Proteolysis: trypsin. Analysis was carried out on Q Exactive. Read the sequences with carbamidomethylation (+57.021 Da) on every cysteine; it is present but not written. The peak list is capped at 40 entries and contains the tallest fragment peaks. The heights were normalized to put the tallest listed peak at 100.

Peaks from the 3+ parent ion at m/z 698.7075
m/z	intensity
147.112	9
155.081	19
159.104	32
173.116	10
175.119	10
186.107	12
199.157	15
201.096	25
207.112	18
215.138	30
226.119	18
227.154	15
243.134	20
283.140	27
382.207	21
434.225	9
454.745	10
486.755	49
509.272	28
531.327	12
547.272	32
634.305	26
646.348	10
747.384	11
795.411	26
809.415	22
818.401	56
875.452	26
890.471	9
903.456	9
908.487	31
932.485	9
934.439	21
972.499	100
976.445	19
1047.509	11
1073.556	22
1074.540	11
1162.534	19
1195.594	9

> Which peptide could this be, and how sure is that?
ELVNAPANVLTPGALAEEASK
Certainty: 99%

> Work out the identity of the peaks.
  147.112 y1
  155.081 int PG
  215.138 a2
  226.119 int PGA
  243.134 b2
  283.140 int NAP
  382.207 int VNAP
  434.225 y4
  486.755 y10 2+
  509.272 b5-H2O
  634.305 y6
  747.384 y7
  809.415 b8
  875.452 y9
  890.471 b9-H2O
  908.487 b9
  972.499 y10
  1073.556 y11

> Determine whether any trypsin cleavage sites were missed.
No.